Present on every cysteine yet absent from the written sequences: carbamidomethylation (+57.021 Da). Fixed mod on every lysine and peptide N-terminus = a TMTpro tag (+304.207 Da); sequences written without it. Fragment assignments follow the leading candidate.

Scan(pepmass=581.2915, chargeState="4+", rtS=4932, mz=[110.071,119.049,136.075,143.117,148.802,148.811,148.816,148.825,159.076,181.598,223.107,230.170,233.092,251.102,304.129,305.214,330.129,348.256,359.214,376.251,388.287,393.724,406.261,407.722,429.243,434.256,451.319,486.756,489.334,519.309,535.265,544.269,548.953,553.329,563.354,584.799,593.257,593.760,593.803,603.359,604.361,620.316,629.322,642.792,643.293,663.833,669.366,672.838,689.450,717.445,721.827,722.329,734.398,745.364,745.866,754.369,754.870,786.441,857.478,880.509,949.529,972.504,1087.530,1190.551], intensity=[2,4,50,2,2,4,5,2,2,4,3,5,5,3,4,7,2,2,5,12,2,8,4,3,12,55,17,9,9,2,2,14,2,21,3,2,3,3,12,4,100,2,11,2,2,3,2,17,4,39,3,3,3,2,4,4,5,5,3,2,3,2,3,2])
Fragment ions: 110.071 is imm(H); 136.075 is imm(Y); 159.076 is internal SA; 223.107 is internal YS-CO; 233.092 is internal YS-H2O; 251.102 is internal YS; 305.214 is cleaved tag; 330.129 is internal VDD; 348.256 is a1; 359.214 is y3(2+); 376.251 is b1; 393.724 is y4-H3PO4(2+); 429.243 is y5-H3PO4(2+); 451.319 is y1; 486.756 is y6-H3PO4(2+); 489.334 is b2; 544.269 is y7-H3PO4(2+); 593.257 is y7(2+); 593.760 is y7(2+) 13C; 593.803 is y8-H3PO4(2+); 604.361 is b3; 629.322 is y9-H3PO4(2+); 642.792 is y8(2+); 643.293 is y8(2+) 13C; 672.838 is y10-H3PO4(2+); 689.450 is a4; 717.445 is b4; 721.827 is y10(2+); 722.329 is y10(2+) 13C; 754.369 is y11-H3PO4(2+); 754.870 is y11-H3PO4(2+) 13C; 786.441 is y4-H3PO4; 857.478 is y5-H3PO4; 880.509 is b5; 949.529 is b6-H2O; 972.504 is y6-H3PO4; 1087.530 is y7-H3PO4
Sequences that fit: {"ALDIYSAVDDAS(ph)HEK": "firm, 99%"}
Chemical formula: C86[13C]14H159N20[15N]4O36P | Mass error: -2.9 ppm | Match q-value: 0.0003 | Source protein: Cocaine- and amphetamine-regulated transcript protein (Cartpt, P56388) | Location: 37-51 | Precursor neutral mass: 2321.137 Da

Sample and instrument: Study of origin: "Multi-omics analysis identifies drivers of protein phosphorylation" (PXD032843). Derived from Mus musculus. Recorded for this sample: strain: Collaborative Cross strains (mixed in multiplex); material: heart; treatment: fasted 6 hours; extract: Fe-NTA phosphopeptide enrichment; multiplexed samples: male and female mice of 58 Collaborative Cross strains plus pooled reference. Protease: trypsin. Fragmentation was carried out by HCD.